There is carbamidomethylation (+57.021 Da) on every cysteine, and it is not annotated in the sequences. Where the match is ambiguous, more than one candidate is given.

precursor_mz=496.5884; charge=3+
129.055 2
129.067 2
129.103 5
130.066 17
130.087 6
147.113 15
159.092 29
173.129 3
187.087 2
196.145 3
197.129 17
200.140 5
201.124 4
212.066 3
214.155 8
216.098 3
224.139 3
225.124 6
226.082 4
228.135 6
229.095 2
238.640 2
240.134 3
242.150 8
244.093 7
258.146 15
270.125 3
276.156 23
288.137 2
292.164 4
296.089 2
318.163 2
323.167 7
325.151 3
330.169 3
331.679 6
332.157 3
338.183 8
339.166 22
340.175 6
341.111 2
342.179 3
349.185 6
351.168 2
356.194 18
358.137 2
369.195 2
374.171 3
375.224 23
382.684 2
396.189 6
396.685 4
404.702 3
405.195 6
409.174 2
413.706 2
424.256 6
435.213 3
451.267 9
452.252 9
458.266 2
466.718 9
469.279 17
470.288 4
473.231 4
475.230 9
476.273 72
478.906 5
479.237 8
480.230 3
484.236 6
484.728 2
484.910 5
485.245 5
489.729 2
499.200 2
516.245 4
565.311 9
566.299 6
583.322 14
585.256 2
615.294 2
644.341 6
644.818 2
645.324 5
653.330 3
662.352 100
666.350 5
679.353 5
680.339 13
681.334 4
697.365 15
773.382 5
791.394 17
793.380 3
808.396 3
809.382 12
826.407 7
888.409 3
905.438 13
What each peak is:
147.113 y1 +K
276.156 y2 +E
375.224 y3 +V
476.273 y4 +T
238.640 y4++
662.352 y5 +W
331.679 y5++
791.394 y6 +E
905.438 y7 +N
242.150 b2 +QI
356.194 b3 +N
469.279 b4 +L
583.322 b5 +N
697.365 b6 +N
826.407 b7 +E
129.103 y1-H2O
130.087 y1-NH3
258.146 y2-H2O
458.266 y4-H2O
644.341 y5-H2O
645.324 y5-NH3
323.167 y5-NH3++
773.382 y6-H2O
888.409 y7-NH3
615.294 y10-NH3++
224.139 b2-H2O
225.124 b2-NH3
338.183 b3-H2O
339.166 b3-NH3
451.267 b4-H2O
452.252 b4-NH3
565.311 b5-H2O
566.299 b5-NH3
679.353 b6-H2O
808.396 b7-H2O
809.382 b7-NH3
214.155 a2
173.129 int TV-CO
200.140 int IN-CO
201.124 int TV
216.098 int NE-CO
226.082 int NE-H2O
228.135 int IN
229.095 int NN
244.093 int NE
270.125 int WT-H2O
288.137 int WT
330.169 int TVE
342.179 int NLN
358.137 int NNE
516.245 int EWTV
159.092 immonium W
Rank 1: QINLNNEWTVEK
Confidence: 99%
Modifications: none | Mass error: +1.2 ppm | Bond coverage: 10 of 11 | Measured neutral mass: 1486.743 Da

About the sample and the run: The sample originates from Homo sapiens. Protein digestion was performed with trypsin. The technique used to fragment the peptides was HCD.